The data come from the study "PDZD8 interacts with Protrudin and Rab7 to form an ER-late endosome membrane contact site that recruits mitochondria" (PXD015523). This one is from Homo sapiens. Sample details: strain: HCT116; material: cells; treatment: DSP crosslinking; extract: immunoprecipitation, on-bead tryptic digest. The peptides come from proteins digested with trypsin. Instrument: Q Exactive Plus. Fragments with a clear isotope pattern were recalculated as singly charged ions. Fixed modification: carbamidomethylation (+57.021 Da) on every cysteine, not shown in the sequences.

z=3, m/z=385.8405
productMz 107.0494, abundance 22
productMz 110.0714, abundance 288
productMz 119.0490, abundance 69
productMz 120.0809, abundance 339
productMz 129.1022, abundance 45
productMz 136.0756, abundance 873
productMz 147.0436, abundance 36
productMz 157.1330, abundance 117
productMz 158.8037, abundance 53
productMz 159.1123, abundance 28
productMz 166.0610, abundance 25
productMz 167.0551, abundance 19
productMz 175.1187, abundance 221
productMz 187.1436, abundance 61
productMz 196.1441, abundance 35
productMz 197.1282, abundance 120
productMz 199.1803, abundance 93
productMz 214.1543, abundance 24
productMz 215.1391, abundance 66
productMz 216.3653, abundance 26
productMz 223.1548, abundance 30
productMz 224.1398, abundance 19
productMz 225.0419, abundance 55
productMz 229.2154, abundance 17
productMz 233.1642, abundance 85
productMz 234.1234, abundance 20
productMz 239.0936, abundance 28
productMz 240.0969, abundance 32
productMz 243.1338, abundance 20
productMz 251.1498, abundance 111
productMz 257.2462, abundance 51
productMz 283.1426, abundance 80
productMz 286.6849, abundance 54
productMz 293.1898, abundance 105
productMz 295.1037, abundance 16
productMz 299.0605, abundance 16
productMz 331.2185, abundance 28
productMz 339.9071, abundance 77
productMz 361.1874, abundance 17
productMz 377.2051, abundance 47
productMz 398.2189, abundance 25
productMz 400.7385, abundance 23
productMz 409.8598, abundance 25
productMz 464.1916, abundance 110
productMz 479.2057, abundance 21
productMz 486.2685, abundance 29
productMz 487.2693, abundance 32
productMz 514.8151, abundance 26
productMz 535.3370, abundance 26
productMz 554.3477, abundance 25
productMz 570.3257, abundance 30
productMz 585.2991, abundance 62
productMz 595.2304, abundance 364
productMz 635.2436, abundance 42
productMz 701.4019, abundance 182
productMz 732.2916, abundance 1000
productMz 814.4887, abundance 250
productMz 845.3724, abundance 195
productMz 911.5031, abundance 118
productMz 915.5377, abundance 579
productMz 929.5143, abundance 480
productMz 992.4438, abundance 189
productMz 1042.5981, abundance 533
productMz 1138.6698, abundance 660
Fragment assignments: {"imm H": 110.0714, "imm F": 120.0809, "imm Y": 136.0756, "y1": 175.1187, "LH-CO internal": 223.1548, "LH internal": 251.1498, "a2": 283.1426, "FLH internal": 398.2189, "y3": 464.1916, "y4": 595.2304, "y5": 732.2916, "y6": 845.3724, "y7": 992.4438}
Peptide call: YFLHMCER, 99%
Monoisotopic mass: 1154.5001 Da; Explained intensity: 45%; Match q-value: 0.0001; Protein match: Protein FAM83G (FAM83G, A6ND36); Residues: 214-221; Species: Homo sapiens